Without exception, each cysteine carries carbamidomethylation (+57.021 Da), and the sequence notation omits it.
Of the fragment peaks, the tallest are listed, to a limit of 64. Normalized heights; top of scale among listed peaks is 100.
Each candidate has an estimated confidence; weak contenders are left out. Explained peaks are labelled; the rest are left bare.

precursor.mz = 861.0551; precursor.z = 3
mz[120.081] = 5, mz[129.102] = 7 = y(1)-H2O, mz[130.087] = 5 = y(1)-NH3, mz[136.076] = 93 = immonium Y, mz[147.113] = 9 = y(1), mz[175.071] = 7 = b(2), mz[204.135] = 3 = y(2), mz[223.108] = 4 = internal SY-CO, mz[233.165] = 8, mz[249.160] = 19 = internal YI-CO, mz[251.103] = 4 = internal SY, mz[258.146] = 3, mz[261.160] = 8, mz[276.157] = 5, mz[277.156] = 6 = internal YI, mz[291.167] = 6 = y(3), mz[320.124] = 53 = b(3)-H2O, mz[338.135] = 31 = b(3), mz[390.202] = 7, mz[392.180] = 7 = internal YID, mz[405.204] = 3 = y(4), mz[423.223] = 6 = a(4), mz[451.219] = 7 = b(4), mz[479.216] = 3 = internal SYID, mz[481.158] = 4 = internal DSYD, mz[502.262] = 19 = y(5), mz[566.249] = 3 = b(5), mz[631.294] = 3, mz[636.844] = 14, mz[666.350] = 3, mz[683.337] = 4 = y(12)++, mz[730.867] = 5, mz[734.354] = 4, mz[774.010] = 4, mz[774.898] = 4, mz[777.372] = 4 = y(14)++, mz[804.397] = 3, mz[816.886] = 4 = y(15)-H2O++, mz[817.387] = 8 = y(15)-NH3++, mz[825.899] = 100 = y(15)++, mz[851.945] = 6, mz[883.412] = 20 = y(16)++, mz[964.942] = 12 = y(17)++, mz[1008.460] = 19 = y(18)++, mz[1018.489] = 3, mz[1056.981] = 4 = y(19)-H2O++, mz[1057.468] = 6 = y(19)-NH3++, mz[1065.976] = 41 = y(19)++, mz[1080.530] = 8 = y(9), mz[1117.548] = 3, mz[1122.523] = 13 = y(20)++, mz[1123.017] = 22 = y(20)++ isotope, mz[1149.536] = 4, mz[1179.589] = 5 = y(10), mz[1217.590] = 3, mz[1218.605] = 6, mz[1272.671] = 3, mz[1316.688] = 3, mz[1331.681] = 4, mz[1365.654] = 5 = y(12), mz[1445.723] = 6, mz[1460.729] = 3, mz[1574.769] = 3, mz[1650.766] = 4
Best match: SSYIDSYDPSTGEVYCRVPNSGK - 0.99
Molecular formula: C110H165N29O41S
Error: -0.1 ppm
Protein: 2-aminomuconic semialdehyde dehydrogenase (ALDH8A1, Q9H2A2)
Position in protein: 22-44
Protein's organism: Homo sapiens
Measured neutral mass: 2580.143 Da
Residues the ladder does not order: S10-T11, G12-E13, Y15-V18

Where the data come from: The sample under study is from Homo sapiens. Sample details: method: Q Exactive, LC-MS/MS. Fragment ions were generated by HCD.